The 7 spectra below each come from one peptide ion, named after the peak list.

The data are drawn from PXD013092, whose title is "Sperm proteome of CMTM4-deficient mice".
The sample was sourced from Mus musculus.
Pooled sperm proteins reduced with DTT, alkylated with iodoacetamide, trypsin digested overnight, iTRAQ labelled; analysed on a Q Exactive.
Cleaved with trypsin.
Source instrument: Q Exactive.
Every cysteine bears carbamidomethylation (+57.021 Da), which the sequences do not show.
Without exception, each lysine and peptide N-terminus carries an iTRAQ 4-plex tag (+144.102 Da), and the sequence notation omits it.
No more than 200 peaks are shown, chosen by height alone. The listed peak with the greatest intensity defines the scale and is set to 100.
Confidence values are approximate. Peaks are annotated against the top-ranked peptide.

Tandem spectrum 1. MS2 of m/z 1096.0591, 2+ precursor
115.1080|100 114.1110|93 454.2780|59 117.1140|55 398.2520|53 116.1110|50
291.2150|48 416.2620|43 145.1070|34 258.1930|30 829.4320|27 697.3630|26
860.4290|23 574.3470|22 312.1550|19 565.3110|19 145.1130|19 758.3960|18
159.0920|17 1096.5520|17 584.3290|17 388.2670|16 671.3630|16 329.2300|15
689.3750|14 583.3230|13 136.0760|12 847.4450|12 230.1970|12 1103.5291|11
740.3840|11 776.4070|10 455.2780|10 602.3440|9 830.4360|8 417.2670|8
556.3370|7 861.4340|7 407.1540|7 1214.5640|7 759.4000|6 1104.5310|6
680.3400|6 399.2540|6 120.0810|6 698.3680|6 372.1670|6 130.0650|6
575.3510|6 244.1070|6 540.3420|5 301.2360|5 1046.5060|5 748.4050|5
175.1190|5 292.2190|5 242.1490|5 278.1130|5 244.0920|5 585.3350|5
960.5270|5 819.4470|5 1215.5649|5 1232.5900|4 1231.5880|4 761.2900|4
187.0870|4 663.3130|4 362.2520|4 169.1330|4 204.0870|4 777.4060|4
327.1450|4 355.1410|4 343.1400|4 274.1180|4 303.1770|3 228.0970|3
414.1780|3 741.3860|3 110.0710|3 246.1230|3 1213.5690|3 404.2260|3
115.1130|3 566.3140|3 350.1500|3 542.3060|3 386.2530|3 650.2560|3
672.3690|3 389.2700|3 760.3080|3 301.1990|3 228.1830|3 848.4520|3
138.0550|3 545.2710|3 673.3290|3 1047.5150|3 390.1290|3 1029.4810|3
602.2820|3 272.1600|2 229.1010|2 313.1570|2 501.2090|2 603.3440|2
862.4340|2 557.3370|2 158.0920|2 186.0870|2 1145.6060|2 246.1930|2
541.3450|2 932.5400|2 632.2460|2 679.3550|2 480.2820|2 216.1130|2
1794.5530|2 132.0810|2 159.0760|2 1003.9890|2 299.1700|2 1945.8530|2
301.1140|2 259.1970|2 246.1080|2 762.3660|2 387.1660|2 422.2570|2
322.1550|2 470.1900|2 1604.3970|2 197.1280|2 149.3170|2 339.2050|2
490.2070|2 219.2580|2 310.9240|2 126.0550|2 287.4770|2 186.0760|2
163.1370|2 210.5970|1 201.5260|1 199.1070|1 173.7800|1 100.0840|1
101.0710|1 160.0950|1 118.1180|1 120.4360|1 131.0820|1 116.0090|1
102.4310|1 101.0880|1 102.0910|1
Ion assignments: 101.0710 imm Q | 114.1110 reporter ion | 115.1080 reporter ion | 115.1130 reporter ion | 116.1110 reporter ion | 117.1140 reporter ion | 118.1180 reporter ion M+1 | 131.0820 int. AS-CO | 136.0760 imm Y | 158.0920 int. QG-CO | 159.0760 int. AS | 159.0920 imm W | 160.0950 imm W M+1 | 186.0870 int. QG | 216.1130 int. GW-CO | 228.0970 int. SSA-H2O | 230.1970 a1 | 242.1490 int. IQ | 244.0920 int. NE | 244.1070 int. GW | 246.1080 int. SSA | 246.1230 int. SW-CO | 258.1930 b1 | 259.1970 b1 M+1 | 272.1600 int. SAI | 274.1180 int. SW | 278.1130 int. YN | 291.2150 y1 | 292.2190 y1 M+1 | 299.1700 int. IQG | 301.2360 a2 | 322.1550 int. WY-CO | 329.2300 b2 | 350.1500 int. WY | 372.1670 int. QGW | 388.2670 a3 | 389.2700 a3 M+1 | 398.2520 b3-H2O | 399.2540 b3-H2O M+1 | 407.1540 int. YNE | 416.2620 b3 | 417.2670 b3 M+1 | 454.2780 y2 | 455.2780 y2 M+1 | 565.3110 y3-H2O | 566.3140 y3-H2O M+1 | 574.3470 a4 | 575.3510 a4 M+1 | 583.3230 y3 | 584.3290 b4-H2O | 585.3350 b4-H2O M+1 | 602.3440 b4 | 603.3440 b4 M+1 | 671.3630 b5-H2O | 672.3690 b5-H2O M+1 | 679.3550 y4-H2O | 680.3400 y4-NH3 | 689.3750 b5 | 697.3630 y4 | 698.3680 y4 M+1 | 758.3960 b6-H2O | 759.4000 b6-H2O M+1 | 776.4070 b6 | 777.4060 b6 M+1 | 819.4470 a7 | 829.4320 b7-H2O | 830.4360 b7-H2O M+1 | 847.4450 b7 | 848.4520 b7 M+1 | 860.4290 y5 | 861.4340 y5 M+1 | 862.4340 y5 M+2 | 960.5270 b8 | 1029.4810 y6-NH3 | 1046.5060 y6 | 1047.5150 y6 M+1 | 1103.5291 y7 | 1104.5310 y7 M+1 | 1145.6060 b10 | 1213.5690 y8-H2O | 1214.5640 y8-NH3 | 1215.5649 y8-NH3 M+1 | 1231.5880 y8 | 1232.5900 y8 M+1
Sequence: LASWSSAIQGWYNEYK
Match confidence: 99%
Alternatives: nothing close

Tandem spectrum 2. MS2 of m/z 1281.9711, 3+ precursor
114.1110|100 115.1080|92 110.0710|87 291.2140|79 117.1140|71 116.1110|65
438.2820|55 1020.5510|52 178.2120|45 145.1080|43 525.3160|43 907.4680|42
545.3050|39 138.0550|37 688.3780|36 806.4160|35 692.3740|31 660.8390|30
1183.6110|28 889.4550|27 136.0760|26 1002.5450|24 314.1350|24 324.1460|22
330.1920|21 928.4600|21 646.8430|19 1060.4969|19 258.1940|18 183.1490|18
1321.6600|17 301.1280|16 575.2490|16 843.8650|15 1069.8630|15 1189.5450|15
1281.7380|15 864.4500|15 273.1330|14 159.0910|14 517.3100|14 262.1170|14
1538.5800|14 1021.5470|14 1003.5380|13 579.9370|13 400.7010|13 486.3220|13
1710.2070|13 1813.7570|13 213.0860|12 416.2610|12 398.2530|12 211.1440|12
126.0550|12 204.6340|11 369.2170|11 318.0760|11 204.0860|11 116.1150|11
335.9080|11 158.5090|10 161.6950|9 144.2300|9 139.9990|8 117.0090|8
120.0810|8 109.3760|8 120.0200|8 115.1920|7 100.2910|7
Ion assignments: 110.0710 imm H | 114.1110 reporter ion | 115.1080 reporter ion | 116.1110 reporter ion | 116.1150 reporter ion | 117.1140 reporter ion | 120.0810 imm F | 136.0760 imm Y | 145.1080 tag ion | 159.0910 imm W | 183.1490 int. PL-CO | 211.1440 int. PL | 213.0860 int. PD | 258.1940 b1 | 262.1170 int. FN | 273.1330 int. YH-CO | 291.2140 y1 | 301.1280 int. YH | 314.1350 int. PDT | 324.1460 int. HW | 398.2530 b3-H2O | 400.7010 y5-NH3^2+ | 416.2610 b3 | 438.2820 y2 | 517.3100 a4 | 525.3160 y3 | 545.3050 b4 | 575.2490 int. PDTFN | 660.8390 b10^2+ | 688.3780 y4 | 692.3740 b5 | 806.4160 b6 | 889.4550 b7-H2O | 907.4680 b7 | 928.4600 y6-NH3 | 1002.5450 b8-H2O | 1020.5510 b8 | 1021.5470 b8 M+1 | 1060.4969 y7 | 1183.6110 b9 | 1189.5450 y8 | 1321.6600 y20-H2O^2+
Sequence: IASEFNTLYHWHPLLPDTFNIEDQEYSFK picked at isotope +1
Match confidence: 98%
Alternatives: nothing close

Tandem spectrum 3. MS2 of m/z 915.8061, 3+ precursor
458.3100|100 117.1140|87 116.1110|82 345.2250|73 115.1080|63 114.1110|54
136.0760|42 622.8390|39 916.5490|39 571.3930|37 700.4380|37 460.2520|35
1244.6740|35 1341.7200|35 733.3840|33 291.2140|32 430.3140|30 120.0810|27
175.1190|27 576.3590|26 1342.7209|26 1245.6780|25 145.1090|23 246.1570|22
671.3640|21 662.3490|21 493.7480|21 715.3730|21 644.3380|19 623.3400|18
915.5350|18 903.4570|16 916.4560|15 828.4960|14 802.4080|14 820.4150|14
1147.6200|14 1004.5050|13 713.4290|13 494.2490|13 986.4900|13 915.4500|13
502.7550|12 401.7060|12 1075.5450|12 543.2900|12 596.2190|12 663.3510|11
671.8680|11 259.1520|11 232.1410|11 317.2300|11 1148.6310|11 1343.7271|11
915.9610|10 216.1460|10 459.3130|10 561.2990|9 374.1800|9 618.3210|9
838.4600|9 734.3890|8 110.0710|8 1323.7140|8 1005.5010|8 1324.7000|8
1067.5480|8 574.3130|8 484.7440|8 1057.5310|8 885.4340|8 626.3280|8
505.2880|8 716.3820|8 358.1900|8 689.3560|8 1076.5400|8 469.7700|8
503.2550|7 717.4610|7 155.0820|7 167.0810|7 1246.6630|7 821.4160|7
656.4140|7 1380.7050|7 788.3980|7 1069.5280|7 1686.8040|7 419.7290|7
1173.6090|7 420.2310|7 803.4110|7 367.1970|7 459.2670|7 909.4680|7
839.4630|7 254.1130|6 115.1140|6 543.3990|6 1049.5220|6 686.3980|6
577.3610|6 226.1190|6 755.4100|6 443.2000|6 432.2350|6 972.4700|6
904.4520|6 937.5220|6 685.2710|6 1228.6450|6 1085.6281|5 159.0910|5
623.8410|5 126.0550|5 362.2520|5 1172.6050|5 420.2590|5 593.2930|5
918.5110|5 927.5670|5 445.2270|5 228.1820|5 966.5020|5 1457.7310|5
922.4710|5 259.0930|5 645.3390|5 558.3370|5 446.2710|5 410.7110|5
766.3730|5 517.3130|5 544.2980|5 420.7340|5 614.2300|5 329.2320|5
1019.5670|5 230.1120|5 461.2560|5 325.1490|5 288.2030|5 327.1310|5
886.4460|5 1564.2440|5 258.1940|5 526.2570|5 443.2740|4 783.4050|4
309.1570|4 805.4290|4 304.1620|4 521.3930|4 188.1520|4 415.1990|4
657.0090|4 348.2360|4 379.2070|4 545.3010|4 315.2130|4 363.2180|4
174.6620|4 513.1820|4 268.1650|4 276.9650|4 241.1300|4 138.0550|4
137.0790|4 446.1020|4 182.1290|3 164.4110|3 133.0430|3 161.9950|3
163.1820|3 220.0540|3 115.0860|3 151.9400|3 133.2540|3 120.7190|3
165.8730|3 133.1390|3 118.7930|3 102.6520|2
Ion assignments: 114.1110 reporter ion | 115.1080 reporter ion | 115.1140 reporter ion | 116.1110 reporter ion | 117.1140 reporter ion | 120.0810 imm F | 136.0760 imm Y | 137.0790 imm Y M+1 | 145.1090 tag ion | 155.0820 int. PG | 226.1190 int. PGA | 230.1120 int. GAT | 232.1410 b1 | 291.2140 y1 | 317.2300 a2 | 345.2250 b2 | 420.2590 y2 | 460.2520 b3 | 461.2560 b3 M+1 | 543.2900 b4-H2O | 544.2980 b4-H2O M+1 | 561.2990 b4 | 574.3130 y9^2+ | 576.3590 y3 | 577.3610 y3 M+1 | 622.8390 y10^2+ | 623.3400 y10^2+ M+1 | 623.8410 y10^2+ M+2 | 644.3380 b5-H2O | 645.3390 b5-H2O M+1 | 662.3490 b5 | 663.3510 b5 M+1 | 671.3640 y11^2+ | 671.8680 y11^2+ M+1 | 715.3730 b6-H2O | 716.3820 b6-H2O M+1 | 733.3840 b6 | 734.3890 b6 M+1 | 788.3980 y5-NH3 | 802.4080 b7-H2O | 803.4110 b7-H2O M+1 | 805.4290 y5 | 820.4150 b7 | 821.4160 b7 M+1 | 903.4570 b8-H2O | 909.4680 prec-H2O^3+ | 918.5110 y6 | 1004.5050 b9-H2O | 1005.5010 b9-H2O M+1 | 1019.5670 y7 | 1075.5450 b10-H2O | 1076.5400 b10-H2O M+1 | 1147.6200 y9 | 1148.6310 y9 M+1 | 1244.6740 y10 | 1245.6780 y10 M+1 | 1323.7140 y11-H2O | 1324.7000 y11-NH3 | 1341.7200 y11 | 1342.7209 y11 M+1 | 1343.7271 y11 M+2
Sequence: SLDTTASTTAYFPPGATLNDREK picked at isotope +1
Match confidence: 99%
Alternatives: nothing close

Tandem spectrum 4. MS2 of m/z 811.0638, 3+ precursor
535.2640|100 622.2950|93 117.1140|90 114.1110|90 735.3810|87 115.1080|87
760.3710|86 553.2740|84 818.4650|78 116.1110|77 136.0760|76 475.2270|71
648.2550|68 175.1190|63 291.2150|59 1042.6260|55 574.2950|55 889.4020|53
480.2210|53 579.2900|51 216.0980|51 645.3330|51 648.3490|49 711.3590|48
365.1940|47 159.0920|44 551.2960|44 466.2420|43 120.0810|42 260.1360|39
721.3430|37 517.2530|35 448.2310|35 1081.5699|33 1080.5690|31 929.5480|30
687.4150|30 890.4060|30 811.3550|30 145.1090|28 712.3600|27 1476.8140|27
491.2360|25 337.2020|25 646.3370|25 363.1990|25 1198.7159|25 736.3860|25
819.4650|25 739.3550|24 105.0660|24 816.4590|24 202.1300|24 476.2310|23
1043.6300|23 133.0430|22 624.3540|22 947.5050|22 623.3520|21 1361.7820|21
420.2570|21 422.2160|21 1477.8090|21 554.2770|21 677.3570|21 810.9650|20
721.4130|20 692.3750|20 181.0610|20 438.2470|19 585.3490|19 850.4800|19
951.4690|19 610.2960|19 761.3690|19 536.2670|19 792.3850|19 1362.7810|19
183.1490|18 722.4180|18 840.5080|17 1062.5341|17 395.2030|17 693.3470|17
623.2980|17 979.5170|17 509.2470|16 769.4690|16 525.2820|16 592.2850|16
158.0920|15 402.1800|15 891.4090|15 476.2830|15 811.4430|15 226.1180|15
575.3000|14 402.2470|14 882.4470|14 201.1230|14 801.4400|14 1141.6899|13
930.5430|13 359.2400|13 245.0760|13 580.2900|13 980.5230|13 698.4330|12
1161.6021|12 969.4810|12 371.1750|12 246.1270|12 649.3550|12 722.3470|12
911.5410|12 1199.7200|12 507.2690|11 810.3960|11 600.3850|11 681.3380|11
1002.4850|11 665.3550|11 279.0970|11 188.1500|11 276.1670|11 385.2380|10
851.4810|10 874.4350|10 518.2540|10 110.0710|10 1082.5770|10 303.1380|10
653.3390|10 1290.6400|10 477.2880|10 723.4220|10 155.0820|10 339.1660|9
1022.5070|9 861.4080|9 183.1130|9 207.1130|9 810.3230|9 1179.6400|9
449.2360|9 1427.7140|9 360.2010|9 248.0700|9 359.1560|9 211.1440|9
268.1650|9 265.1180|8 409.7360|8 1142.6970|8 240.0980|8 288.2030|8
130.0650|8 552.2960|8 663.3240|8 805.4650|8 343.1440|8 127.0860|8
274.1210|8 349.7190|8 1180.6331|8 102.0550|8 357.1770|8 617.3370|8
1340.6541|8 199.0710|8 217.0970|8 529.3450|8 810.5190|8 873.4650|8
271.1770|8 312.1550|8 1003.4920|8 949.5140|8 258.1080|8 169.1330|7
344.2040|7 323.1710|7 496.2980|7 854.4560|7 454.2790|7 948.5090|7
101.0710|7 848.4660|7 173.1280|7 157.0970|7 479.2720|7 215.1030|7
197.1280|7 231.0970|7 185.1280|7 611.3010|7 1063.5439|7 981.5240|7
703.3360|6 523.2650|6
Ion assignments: 102.0550 imm E | 114.1110 reporter ion | 115.1080 reporter ion | 116.1110 reporter ion | 117.1140 reporter ion | 120.0810 imm F | 136.0760 imm Y | 145.1090 tag ion | 188.1500 a1 | 291.2150 y1 | 344.2040 b3 | 402.2470 y2-H2O | 420.2570 y2 | 479.2720 a4 | 507.2690 b4 | 551.2960 y3 | 552.2960 y3 M+1 | 622.2950 b5 | 623.2980 b5 M+1 | 648.3490 y4 | 649.3550 y4 M+1 | 735.3810 b6 | 736.3860 b6 M+1 | 848.4660 y6 | 854.4560 a7 | 882.4470 b7 | 949.5140 y7 | 951.4690 b8-H2O | 969.4810 b8 | 1022.5070 b9-H2O
Sequence: AAGYDLFSAYDYTISPMEK picked at isotope +1
Match confidence: 99%
Alternatives: nothing close

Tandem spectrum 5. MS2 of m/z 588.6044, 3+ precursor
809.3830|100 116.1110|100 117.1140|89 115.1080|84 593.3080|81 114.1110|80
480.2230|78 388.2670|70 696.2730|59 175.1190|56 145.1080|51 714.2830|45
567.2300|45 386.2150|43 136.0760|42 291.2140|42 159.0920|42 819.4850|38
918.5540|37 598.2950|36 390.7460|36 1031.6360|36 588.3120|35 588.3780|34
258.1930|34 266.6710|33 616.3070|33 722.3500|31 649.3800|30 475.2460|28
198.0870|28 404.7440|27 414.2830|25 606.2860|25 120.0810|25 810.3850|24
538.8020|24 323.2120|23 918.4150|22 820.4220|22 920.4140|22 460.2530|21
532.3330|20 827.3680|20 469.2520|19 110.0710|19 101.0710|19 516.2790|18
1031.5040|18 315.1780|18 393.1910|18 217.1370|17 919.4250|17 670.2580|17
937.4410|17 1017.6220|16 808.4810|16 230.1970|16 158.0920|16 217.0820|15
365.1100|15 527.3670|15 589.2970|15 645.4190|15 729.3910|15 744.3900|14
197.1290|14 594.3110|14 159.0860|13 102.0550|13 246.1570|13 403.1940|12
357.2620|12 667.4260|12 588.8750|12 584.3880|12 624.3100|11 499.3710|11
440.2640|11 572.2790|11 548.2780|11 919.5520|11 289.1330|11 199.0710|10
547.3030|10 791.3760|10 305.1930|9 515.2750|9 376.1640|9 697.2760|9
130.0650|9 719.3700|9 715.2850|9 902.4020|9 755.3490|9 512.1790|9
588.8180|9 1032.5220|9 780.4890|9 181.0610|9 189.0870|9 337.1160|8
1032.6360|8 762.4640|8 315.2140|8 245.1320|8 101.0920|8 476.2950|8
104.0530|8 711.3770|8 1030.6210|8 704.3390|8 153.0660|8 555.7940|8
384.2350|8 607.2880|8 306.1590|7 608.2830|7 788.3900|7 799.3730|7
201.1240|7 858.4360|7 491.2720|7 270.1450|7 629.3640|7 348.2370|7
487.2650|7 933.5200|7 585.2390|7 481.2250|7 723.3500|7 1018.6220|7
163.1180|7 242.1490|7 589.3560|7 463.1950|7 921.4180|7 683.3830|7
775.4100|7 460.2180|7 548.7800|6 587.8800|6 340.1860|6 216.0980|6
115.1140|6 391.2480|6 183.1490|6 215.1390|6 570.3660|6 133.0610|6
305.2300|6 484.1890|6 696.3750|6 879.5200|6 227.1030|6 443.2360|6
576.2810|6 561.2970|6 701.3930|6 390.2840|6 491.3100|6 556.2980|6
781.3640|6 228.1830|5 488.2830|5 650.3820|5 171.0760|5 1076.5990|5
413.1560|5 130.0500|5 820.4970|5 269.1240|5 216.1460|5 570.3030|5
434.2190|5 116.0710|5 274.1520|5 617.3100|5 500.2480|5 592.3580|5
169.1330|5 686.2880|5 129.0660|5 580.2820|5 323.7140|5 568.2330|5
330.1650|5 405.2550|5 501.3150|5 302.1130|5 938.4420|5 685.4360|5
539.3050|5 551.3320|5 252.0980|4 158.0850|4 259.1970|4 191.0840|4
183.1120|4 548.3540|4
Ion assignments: 101.0710 imm Q | 102.0550 imm E | 104.0530 imm M | 114.1110 reporter ion | 115.1080 reporter ion | 115.1140 reporter ion | 116.1110 reporter ion | 117.1140 reporter ion | 145.1080 tag ion | 158.0920 y1-NH3 | 175.1190 y1 | 246.1570 b1 | 289.1330 y2-NH3 | 306.1590 y2 | 315.1780 b2-H3PO4 | 330.1650 int. SEL | 376.1640 y3-NH3 | 386.2150 b3-H3PO4 | 393.1910 y3 | 413.1560 b2 | 460.2180 y8-H2O^2+ | 463.1950 y4-NH3 | 480.2230 y4 | 481.2250 y4 M+1 | 484.1890 b3 | 487.2650 b4-H3PO4 | 567.2300 b4-H2O | 568.2330 b4-H2O M+1 | 576.2810 y5-NH3 | 585.2390 b4 | 593.3080 y5 | 594.3110 y5 M+1 | 616.3070 b5-H3PO4 | 617.3100 b5-H3PO4 M+1 | 686.2880 a5 | 696.2730 b5-H2O | 697.2760 b5-H2O M+1 | 704.3390 y6-H2O | 714.2830 b5 | 715.2850 b5 M+1 | 722.3500 y6 | 723.3500 y6 M+1 | 729.3910 b6-H3PO4 | 791.3760 y7-H2O | 799.3730 a6 | 809.3830 y7 | 810.3850 y7 M+1 | 827.3680 b6 | 920.4140 y8-NH3 | 921.4180 y8-NH3 M+1 | 937.4410 y8 | 938.4420 y8 M+1 | 1032.5220 y9-H2O
Sequence: TS[Phospho]ATEIQSELSSMR
Match confidence: 95%
Alternatives: nothing close

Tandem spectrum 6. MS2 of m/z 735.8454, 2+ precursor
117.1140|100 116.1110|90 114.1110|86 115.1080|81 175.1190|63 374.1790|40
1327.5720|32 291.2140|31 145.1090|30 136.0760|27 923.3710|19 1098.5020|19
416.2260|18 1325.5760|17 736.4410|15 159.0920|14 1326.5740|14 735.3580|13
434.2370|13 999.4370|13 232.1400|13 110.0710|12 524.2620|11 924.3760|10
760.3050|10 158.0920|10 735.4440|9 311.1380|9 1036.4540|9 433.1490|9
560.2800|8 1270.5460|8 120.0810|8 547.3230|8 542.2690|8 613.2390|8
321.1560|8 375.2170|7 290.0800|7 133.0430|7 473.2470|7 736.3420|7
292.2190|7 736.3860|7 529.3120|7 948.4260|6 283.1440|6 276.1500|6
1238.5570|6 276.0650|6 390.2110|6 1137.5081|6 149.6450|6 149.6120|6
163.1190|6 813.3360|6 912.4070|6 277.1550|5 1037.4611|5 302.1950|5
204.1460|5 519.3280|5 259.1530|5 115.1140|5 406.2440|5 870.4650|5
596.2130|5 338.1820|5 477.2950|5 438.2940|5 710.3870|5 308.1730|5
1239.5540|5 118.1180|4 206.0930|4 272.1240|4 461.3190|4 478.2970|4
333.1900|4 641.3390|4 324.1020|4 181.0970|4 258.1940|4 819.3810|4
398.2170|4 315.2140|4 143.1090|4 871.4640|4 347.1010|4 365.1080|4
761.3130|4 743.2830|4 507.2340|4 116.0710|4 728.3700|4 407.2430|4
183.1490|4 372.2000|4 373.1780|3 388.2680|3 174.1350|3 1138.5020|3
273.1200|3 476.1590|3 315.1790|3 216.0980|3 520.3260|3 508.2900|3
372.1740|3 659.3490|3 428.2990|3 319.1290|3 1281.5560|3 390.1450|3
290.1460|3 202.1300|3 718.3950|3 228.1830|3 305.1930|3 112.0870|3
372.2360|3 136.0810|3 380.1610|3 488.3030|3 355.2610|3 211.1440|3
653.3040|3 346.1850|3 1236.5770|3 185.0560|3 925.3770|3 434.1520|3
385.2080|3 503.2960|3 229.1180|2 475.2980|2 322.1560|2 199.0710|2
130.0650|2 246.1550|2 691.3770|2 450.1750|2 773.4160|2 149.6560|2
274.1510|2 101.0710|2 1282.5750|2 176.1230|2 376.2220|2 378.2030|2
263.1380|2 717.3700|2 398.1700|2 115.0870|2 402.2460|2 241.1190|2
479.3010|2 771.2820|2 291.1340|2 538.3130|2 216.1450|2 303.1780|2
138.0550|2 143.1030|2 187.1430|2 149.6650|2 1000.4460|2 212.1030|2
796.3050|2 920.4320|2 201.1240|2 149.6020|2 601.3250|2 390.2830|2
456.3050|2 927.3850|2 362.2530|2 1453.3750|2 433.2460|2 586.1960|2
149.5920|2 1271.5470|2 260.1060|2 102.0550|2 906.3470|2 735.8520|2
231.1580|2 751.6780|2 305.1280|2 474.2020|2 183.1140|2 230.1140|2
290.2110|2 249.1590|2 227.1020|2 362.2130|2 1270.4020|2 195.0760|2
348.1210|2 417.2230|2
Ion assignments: 112.0870 imm R-NH3 | 114.1110 reporter ion | 115.1080 reporter ion | 115.1140 reporter ion | 116.1110 reporter ion | 117.1140 reporter ion | 118.1180 reporter ion M+1 | 120.0810 imm F | 133.0430 imm C(cam) | 136.0760 imm Y | 145.1090 tag ion | 158.0920 y1-NH3 | 175.1190 y1 | 176.1230 y1 M+1 | 204.1460 a1 | 232.1400 b1 | 273.1200 y2-NH3 | 290.1460 y2 | 305.1930 a2 | 315.1790 b2-H2O | 333.1900 b2 | 378.2030 int. TIY | 406.2440 a3 | 416.2260 b3-H2O | 433.1490 y3-NH3 | 434.1520 y3-NH3 M+1 | 434.2370 b3 | 450.1750 y3 | 474.2020 int. YFY | 519.3280 a4 | 529.3120 b4-H2O | 547.3230 b4 | 586.1960 int. FYCD | 596.2130 y4-NH3 | 613.2390 y4 | 710.3870 b5 | 743.2830 y5-NH3 | 760.3050 y5 | 761.3130 y5 M+1 | 906.3470 y6-NH3 | 923.3710 y6 | 924.3760 y6 M+1 | 925.3770 y6 M+2 | 1036.4540 y7 | 1037.4611 y7 M+1 | 1137.5081 y8 | 1138.5020 y8 M+1 | 1238.5570 y9 | 1239.5540 y9 M+1
Sequence: STTIYFYCDR picked at isotope +1
Match confidence: 99%
Alternatives: nothing close

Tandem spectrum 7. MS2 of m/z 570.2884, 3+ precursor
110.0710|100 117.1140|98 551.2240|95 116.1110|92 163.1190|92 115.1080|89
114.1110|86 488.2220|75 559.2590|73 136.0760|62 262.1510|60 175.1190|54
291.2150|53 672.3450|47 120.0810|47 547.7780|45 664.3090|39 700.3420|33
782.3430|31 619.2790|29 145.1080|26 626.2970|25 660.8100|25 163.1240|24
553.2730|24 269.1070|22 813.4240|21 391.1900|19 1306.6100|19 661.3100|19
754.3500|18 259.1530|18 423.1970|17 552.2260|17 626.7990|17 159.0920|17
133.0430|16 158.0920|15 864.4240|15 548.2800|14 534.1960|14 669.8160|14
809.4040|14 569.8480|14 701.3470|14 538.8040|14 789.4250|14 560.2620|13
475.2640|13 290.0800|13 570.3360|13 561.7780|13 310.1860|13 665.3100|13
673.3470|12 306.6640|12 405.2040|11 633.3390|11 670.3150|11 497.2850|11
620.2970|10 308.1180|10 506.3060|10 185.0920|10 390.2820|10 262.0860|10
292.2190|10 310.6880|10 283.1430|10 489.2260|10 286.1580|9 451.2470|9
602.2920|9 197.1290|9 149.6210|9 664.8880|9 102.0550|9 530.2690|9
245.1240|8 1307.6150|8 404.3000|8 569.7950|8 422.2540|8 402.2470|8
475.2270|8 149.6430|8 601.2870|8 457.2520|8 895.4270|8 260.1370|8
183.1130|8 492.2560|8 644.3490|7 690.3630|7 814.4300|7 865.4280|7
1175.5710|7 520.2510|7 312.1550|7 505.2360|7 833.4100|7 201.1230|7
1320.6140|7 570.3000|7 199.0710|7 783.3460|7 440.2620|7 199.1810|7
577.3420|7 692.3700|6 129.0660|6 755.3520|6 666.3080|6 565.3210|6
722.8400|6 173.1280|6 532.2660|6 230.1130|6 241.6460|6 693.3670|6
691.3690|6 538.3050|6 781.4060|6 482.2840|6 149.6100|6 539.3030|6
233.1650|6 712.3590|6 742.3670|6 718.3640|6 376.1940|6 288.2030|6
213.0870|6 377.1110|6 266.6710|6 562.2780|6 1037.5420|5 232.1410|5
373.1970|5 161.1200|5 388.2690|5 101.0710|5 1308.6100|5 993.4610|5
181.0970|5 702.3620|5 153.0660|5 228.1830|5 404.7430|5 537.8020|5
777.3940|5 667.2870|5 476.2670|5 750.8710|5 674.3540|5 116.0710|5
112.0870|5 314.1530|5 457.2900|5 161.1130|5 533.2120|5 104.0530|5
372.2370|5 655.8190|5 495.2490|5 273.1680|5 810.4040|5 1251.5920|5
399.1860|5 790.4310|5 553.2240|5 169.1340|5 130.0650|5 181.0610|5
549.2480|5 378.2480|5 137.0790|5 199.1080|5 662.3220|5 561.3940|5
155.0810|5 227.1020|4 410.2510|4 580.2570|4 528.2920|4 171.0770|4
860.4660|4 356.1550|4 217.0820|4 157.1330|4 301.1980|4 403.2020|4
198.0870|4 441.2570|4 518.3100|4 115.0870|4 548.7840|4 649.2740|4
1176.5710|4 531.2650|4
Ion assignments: 101.0710 imm Q | 102.0550 imm E | 112.0870 imm R-NH3 | 114.1110 reporter ion | 115.1080 reporter ion | 116.1110 reporter ion | 117.1140 reporter ion | 120.0810 imm F | 136.0760 imm Y | 137.0790 imm Y M+1 | 145.1080 tag ion | 158.0920 y1-NH3 | 175.1190 y1 | 245.1240 y2-NH3 | 259.1530 b1 | 262.1510 y2 | 475.2270 b3 | 553.2730 y4 | 619.2790 b5 | 700.3420 y5 | 701.3470 y5 M+1 | 754.3500 a6 | 755.3520 a6 M+1 | 782.3430 b6 | 783.3460 b6 M+1 | 813.4240 y6 | 814.4300 y6 M+1 | 895.4270 b7
Sequence: NSESGYILFYQSR picked at isotope +1
Match confidence: 99%
Alternatives: nothing close